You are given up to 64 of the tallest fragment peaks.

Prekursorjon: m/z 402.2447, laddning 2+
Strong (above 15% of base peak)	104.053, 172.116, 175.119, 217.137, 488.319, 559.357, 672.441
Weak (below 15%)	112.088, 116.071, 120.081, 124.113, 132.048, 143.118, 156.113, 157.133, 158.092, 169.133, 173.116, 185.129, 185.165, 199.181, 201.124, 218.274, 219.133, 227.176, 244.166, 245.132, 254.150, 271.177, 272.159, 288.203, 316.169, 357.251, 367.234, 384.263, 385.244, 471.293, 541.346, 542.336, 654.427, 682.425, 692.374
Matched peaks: 175.12 = y1, 288.20 = y2, 488.32 = y4, 559.36 = y5, 672.44 = y6, 245.13 = b2, 316.17 = b3, 158.09 = y1-NH3, 271.18 = y2-NH3, 384.26 = y3-NH3, 471.29 = y4-NH3, 541.35 = y5-H2O, 654.43 = y6-H2O, 217.14 = a2, 157.13 = int. LA-CO, 185.13 = int. LA, 199.18 = int. LI-CO, 201.12 = int. SL, 227.18 = int. LI, 254.15 = int. LAS-H2O, 272.16 = int. LAS, 385.24 = int. LASL, 104.05 = imm(M), 112.09 = imm(R-NH3)
Peptide call: MLASLIR
Probability correct: 55%
Competing matches: MLASLLR 30%; MIATVLR 10%
Observed mass: 802.475 Da

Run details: The protein sample was treated with trypsin for digestion. Data were collected on Q Exactive.